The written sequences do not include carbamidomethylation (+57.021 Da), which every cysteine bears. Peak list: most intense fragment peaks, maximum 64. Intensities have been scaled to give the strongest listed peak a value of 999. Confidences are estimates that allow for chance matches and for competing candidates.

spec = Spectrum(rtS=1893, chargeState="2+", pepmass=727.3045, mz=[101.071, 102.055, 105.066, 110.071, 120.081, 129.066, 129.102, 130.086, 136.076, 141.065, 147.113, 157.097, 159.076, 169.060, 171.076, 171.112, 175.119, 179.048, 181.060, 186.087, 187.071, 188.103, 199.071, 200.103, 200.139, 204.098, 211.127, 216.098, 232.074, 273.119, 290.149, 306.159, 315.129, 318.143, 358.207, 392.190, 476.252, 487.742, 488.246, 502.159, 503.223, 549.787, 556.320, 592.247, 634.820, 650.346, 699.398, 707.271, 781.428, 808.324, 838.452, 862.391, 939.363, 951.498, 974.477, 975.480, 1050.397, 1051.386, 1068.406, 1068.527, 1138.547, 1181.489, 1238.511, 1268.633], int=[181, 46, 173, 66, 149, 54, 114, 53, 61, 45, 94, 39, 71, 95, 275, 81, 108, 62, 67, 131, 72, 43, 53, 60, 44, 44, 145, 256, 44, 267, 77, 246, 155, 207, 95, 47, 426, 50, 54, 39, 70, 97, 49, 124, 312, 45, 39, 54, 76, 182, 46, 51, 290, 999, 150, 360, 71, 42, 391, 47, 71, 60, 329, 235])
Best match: SQGLEMTDNGDMR
Conf.: near certain, 99%
Theoretical neutral mass: 1452.5973 Da; Precursor mass error: -2.0 ppm; Share of listed intensity explained: 32%; Bond coverage: 9 of 12; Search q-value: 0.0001; Precursor neutral mass: 1452.594 Da
Fragment matches: 1068.406 y9, 1238.511 y11, 939.363 y8, 273.119 b3, 216.098 b2, 306.159 y2, 808.324 y7, 101.071 imm Q, 592.247 y5, 175.119 y1, 1050.397 y9-H2O, 1181.489 y10, 707.271 y6, 199.071 b2-NH3, 102.055 imm E, 188.103 a2, 1051.386 y9-NH3

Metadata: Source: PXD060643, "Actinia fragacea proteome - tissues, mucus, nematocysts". Taxonomy: Actinia fragacea. Sample details: material: nematocysts; extract: SDT buffer protein extract, trypsin digest. Digest: trypsin. Spectra were acquired on Q Exactive HF.